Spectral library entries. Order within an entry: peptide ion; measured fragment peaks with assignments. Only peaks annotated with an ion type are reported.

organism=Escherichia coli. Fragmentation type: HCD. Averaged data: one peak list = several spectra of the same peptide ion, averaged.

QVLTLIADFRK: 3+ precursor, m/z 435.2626
101.071 25 a1
112.087 2 Imm-R-NH3
120.081 27 Imm-F
129.102 19 y1-H2O
130.086 6 y1-NH3
147.113 9 y1
157.133 8 int IA-CO
185.129 6 int IA
185.165 8 int VL-CO
199.180 20 int LI-CO
200.139 38 a2
210.124 12 b2-H2O
211.108 6 b2-NH3
213.160 4 int VL
225.645 11 y3(2+)
227.175 6 int LI
228.134 12 b2
283.158 4 y4(2+)
303.213 4 y2
304.177 4 int FR
318.677 14 y5(2+)
323.209 8 b3-H2O
324.190 5 b3-NH3
325.188 2 b3-NH3 M+1
341.218 4 b3
375.219 19 y6(2+)
424.257 27 b4-H2O
425.242 9 b4-NH3
429.260 4 precursor-H2O(3+)
431.761 13 y7(2+)
433.256 4 y3-NH3
442.266 5 b4
450.282 82 y3
482.285 16 y8(2+)
490.241 4 int ADFR
537.339 28 b5-H2O
538.826 7 y9(2+)
547.301 3 y4-H2O
565.309 36 y4
618.336 4 y5-H2O
619.320 4 y5-NH3
636.346 100 y5
650.423 5 b6-H2O
749.430 47 y6
862.514 13 y7
963.561 6 y8
Estimated probability: 99%

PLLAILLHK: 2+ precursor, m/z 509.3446
110.071 29 Imm-H
129.102 16 y1-H2O
130.086 9 y1-NH3
147.112 13 y1
183.149 100 a2
211.144 79 b2
251.150 13 int LH
266.161 14 y2-H2O
284.171 31 y2
324.228 18 b3
364.234 4 int LLH
395.268 10 b4
397.256 11 y3
621.431 9 b6
623.423 15 y5
694.460 36 y6
807.543 70 y7
920.628 23 y8
Estimated probability: 99%